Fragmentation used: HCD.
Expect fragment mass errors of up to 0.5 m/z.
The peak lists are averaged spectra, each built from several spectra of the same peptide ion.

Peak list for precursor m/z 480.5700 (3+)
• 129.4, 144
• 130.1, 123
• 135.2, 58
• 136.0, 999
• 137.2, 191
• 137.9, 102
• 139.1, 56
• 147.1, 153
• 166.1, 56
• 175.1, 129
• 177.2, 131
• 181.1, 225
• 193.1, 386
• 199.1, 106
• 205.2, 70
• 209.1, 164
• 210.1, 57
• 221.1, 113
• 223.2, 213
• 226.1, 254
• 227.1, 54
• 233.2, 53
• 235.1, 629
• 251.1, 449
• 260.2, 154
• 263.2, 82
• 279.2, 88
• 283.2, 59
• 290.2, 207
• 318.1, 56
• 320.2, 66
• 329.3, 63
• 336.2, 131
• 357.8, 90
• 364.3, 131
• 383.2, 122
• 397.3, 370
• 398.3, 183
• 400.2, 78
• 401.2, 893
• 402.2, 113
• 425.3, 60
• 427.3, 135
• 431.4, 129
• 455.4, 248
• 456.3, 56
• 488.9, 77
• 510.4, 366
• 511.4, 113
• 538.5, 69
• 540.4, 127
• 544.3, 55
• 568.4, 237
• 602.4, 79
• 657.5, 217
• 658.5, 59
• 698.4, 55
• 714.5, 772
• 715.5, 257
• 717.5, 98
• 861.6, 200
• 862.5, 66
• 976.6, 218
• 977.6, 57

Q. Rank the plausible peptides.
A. ENGYDFGFLHIK (very high)

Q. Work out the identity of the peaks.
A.
ion	m/z
y_1-NH3	130.1
immonium Y	136.0
y_1	147.1
b_2-H2O	226.1
y_2	260.2
b_3-H2O	283.2
y_5 2+	329.3
y_6 2+	357.8
b_7-H2O 2+	383.2
y_3	397.3
y_7 2+	431.4
y_8 2+	488.9
y_4	510.4
y_4 iso1	511.4
y_5	657.5
y_5 iso1	658.5
y_6	714.5
y_6 iso1	715.5
y_7	861.6
y_7 iso1	862.5
y_8	976.6
y_8 iso1	977.6

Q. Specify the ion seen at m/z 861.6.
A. Peak m/z 861.6 -> y_7: the last 7 residues (FGFLHIK), charge 1+.